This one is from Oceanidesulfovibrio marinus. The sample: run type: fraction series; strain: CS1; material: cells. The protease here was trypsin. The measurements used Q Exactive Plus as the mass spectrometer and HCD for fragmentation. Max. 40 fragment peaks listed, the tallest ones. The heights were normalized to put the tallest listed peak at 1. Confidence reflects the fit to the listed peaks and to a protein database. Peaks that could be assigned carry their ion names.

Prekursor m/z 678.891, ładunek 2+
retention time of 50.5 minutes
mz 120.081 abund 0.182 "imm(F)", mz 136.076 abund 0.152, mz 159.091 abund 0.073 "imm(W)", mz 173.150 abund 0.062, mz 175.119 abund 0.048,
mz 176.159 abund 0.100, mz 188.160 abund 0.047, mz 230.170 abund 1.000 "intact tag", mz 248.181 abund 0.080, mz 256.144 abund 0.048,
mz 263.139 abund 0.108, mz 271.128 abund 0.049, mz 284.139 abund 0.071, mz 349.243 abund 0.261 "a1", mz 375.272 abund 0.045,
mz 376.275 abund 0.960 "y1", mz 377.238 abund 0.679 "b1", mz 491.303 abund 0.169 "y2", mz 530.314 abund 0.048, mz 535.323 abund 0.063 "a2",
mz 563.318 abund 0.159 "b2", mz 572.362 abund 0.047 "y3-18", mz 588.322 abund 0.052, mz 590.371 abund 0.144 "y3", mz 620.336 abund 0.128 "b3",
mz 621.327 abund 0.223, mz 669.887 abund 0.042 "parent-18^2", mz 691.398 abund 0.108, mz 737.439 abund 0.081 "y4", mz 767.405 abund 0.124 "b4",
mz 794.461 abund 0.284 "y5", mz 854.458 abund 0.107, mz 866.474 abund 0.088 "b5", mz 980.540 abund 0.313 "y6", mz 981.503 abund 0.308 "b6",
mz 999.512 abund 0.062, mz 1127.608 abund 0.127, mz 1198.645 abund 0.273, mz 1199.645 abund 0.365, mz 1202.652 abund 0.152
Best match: (+229.16)-FWGFVDK(+229.16)
Certainty: confident
Chemical formula: C62[13C]8H99N11[15N]2O14
Calculated mass: 1355.7644 Da
Share of listed intensity explained: 69%
Bond coverage: 6 of 6
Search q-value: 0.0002